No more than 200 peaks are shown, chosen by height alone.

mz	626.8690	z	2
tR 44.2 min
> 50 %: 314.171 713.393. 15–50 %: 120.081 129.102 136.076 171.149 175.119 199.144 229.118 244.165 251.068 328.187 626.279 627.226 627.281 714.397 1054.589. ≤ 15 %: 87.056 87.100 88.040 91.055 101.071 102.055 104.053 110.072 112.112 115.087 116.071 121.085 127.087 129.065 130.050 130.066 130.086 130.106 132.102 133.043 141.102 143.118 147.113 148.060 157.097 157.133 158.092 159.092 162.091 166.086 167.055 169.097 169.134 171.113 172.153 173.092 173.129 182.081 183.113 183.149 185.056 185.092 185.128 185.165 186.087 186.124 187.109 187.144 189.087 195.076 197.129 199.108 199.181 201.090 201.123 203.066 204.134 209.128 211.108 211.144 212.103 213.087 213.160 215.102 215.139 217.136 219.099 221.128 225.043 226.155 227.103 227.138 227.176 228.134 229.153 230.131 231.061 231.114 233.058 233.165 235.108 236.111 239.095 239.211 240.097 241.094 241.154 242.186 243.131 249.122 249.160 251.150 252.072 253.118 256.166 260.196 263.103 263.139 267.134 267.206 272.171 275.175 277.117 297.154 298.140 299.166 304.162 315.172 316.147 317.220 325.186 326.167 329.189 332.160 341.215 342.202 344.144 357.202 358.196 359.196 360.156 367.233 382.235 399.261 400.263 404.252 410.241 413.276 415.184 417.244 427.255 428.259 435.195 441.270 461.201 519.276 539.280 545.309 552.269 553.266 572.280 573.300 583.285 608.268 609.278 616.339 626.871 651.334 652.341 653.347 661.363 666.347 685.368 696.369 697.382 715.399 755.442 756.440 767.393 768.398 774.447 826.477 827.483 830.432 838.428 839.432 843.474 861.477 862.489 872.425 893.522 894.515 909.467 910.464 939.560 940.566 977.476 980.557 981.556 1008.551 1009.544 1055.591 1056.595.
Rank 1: VVDLLPAQLER
Confidence: 98%
Mods: none; Elemental formula: C56H97N15O17; Theoretical neutral mass: 1251.7187 Da; Mass error: +3.8 ppm; Matched intensity: 38%; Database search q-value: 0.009; Precursor neutral mass: 1251.723 Da
Peak annotations: 88.040 = immonium D; 101.071 = immonium Q; 102.055 = immonium E; 158.092 = y1-NH3+; 171.149 = a2+; 172.153 = a2+ isotope; 175.119 = y1+; 199.144 = b2+; 297.154 = internal-PAQ; 304.162 = y2+; 314.171 = b3+; 315.172 = b3+ isotope; 328.187 = internal-VDL; 329.189 = internal-VDL isotope; 342.202 = internal-DLL; 357.202 = y6++; 399.261 = a4+; 400.263 = a4+ isotope; 410.241 = internal-LPAQ; 417.244 = y3+; 427.255 = b4+; 428.259 = b4+ isotope; 441.270 = internal-VDLL; 539.280 = internal-PAQLE; 545.309 = y4+; 616.339 = y5+; 696.369 = y6-NH3+; 713.393 = y6+; 714.397 = y6+ isotope; 715.399 = y6+ 2nd isotope; 826.477 = y7+; 827.483 = y7+ isotope; 939.560 = y8+; 940.566 = y8+ isotope; 1054.589 = y9+; 1055.591 = y9+ isotope; 1056.595 = y9+ 2nd isotope

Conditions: Proteins of the sea anemone Heteractis magnifica tentacle and column were profiled by integrating transcriptome and shotgun proteomics to catalogue venom and functional protein families. This deposit holds tissue proteome runs; the tissues were compared descriptively. The sample: organism: Heteractis magnifica; material: tentacle tissue. The sample was digested using trypsin. Instrument and fragmentation method: Q Exactive, HCD.